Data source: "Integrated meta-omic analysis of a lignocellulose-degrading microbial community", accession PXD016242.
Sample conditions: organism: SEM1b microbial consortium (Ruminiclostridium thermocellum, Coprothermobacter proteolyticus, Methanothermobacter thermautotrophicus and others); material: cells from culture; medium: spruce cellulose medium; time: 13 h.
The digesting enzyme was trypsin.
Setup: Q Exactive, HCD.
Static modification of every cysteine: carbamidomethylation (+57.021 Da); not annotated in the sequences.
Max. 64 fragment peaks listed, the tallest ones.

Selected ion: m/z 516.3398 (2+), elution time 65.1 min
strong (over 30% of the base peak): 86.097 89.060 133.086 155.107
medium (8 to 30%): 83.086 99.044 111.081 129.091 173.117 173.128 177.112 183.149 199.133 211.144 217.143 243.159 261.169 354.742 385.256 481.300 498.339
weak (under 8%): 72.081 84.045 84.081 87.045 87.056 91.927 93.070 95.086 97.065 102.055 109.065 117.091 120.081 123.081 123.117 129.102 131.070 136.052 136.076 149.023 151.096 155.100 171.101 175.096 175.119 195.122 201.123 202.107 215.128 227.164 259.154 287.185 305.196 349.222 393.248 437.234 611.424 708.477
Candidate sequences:
1. [Gln->pyro-Glu]-QVLPLLPLR: 90%
Elemental formula: C50H86N12O11
Calculated mass: 1030.6539 Da
Matched intensity: 14%
Source protein: Lon protease (lon, A3DBJ4)
Organism: Acetivibrio thermocellus
Measured neutral mass: 1030.665 Da
Order taken from the database: Q1-L3, P7-L8
Assigned peaks:
72.081: imm(V)
84.045: a1+
86.097: imm(L/I)
175.119: y1+
354.742: y6++
385.256: y3+
498.339: y4+
611.424: y5+
708.477: y6+